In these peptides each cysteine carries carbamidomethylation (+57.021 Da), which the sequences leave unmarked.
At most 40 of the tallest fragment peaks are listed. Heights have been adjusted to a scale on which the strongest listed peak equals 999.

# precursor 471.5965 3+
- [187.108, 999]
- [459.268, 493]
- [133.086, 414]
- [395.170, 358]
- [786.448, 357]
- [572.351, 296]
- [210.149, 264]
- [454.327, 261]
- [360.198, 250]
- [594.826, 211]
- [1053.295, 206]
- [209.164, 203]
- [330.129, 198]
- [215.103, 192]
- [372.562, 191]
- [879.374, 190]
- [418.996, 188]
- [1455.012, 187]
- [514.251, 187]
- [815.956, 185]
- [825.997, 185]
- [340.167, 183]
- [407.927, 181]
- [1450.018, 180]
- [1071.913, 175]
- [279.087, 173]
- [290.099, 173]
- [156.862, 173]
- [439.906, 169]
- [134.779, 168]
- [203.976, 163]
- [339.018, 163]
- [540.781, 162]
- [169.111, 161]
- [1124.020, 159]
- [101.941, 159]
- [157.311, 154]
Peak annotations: y3 at 360.198, y4 at 459.268, y5 at 572.351, y7 at 786.448, b2 at 215.103, b3 at 330.129, b5 at 514.251, a2 at 187.108
Shortlist:
1. DVDALIDVLVNAR, confident
Calculated monoisotopic mass: 1411.7671 Da
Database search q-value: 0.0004
Source protein: 3-demethoxyubiquinol 3-hydroxylase (ubiF, P75728)
Taxon: Escherichia coli
Order not shown by the fragments: D1-V2, A4-L5, D7-V8, N11-R13

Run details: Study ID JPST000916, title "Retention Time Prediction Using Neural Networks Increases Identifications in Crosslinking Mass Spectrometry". The material is from Escherichia coli. Experimental condition: strain: K-12 BW25113; material: cell lysate (soluble high molecular weight proteome); treatment: crosslinked with disuccinimidyl suberate; extract: SEC fractions pooled, SCX and hSAX fractionation; fraction: SCX 18, hSAX 10. Cleavage enzyme: trypsin. Source instrument: Q Exactive.